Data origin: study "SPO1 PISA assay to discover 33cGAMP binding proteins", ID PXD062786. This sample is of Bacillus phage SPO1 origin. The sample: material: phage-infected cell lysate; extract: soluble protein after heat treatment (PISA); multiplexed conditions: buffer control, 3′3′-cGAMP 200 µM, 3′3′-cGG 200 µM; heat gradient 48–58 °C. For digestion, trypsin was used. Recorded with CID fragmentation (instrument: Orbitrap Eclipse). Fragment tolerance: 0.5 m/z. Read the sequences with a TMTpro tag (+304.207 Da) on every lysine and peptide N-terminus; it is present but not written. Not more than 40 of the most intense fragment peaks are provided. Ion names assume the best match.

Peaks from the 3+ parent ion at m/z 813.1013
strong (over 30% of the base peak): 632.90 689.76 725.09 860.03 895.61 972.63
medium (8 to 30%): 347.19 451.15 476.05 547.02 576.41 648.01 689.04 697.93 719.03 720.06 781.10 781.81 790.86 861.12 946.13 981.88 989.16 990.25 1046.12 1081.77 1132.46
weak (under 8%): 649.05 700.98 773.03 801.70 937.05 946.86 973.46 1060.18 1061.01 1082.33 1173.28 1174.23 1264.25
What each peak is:
mz,ion
347.19,y3 +ATR
476.05,y4 +E
547.02,y5 +A
648.01,y6 +T
719.03,y7 +A
989.16,y10 +GNV
1060.18,y11 +A
1173.28,y12 +I
697.93,b3 +ETY
1264.25,b8
632.90,b8++
725.09,b10++ +IA
860.03,b13++ +GNV
895.61,b14++ +A
946.13,b15++ +T
981.88,b16++ +A
1046.12,b17++ +E
1081.77,b18++ +A
1132.46,b19++ +T
972.63,b16-H2O++
990.25,y10 13C
Putative peptide: ETYPELNIIAGNVATAEATR (prob. 99%)
Molecular formula: C100[13C]7H174N26[15N]2O36 | Precursor mass error: -0.0 ppm | Matched intensity: 71%